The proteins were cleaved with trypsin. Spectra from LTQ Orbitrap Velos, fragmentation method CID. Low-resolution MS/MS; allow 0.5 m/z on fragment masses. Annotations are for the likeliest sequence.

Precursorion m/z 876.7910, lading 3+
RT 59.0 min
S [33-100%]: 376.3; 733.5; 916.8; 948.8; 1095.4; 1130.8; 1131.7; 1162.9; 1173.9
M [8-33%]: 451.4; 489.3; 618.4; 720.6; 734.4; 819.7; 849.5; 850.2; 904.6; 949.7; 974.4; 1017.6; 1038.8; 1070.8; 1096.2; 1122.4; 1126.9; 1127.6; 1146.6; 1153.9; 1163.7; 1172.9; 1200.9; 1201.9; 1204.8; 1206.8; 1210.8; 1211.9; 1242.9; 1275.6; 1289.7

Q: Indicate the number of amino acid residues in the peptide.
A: Length: 17 residues.

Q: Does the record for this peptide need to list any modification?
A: Yes (an iTRAQ 8-plex tag on the N-terminus, oxidation on M10 and an iTRAQ 8-plex tag on K17).

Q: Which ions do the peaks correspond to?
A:
451.4: y(1)
720.6: y(3)
819.7: y(4)
1206.8: y(7)
1070.8: y(15)^2
376.3: b(1)
489.3: b(2)
618.4: b(3)
733.5: b(4)
904.6: b(6)
1017.6: b(7)
1146.6: b(8)
1275.6: b(9)
948.8: y(13)^2 or y(5)
734.4: b(4) iso1

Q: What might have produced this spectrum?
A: [+304.2054]-AIEDGNLEEM[+15.9949]EEEVRLK[+304.2054]
Confidence: secure, 99%